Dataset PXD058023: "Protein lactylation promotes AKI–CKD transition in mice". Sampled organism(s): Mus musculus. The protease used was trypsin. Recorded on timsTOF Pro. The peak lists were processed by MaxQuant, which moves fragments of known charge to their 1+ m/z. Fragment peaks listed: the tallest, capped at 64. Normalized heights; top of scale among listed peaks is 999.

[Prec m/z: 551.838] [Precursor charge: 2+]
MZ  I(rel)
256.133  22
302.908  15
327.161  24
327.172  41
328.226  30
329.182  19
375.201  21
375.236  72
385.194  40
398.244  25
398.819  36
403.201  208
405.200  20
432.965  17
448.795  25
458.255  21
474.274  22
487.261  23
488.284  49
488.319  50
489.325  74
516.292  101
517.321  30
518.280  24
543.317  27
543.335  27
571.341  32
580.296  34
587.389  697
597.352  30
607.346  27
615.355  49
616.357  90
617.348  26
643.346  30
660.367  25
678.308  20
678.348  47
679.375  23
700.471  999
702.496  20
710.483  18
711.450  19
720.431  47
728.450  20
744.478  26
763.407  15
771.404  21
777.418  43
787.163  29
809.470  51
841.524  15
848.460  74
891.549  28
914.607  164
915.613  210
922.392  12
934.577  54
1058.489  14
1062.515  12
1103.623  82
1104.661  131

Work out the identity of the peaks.
375.24,y3+ +ISR
488.32,y4+ +L
587.39,y5+ +V
700.47,y6+ +I
914.61,y7+ +K(+86.04)
403.20,b3+ +GMK(+86.04)
516.29,b4+ +I
615.36,b5+ +V
841.52,b7+ +LI
448.80,y7-H2O++
385.19,b3-H2O+
597.35,b5-H2O+
375.20,a3+
543.32,parent-NH3++
328.23,internal-K(+86.04)I

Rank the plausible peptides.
{"GMK(+86.04)IVLISR": "90%"}

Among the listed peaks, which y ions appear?
y3, y4, y5, y6 and y7.

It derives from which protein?
Very-long-chain 3-oxoacyl-CoA reductase (Hsd17b12, O70503), residues 74 to 82; it is shared, with other genes numbering 1.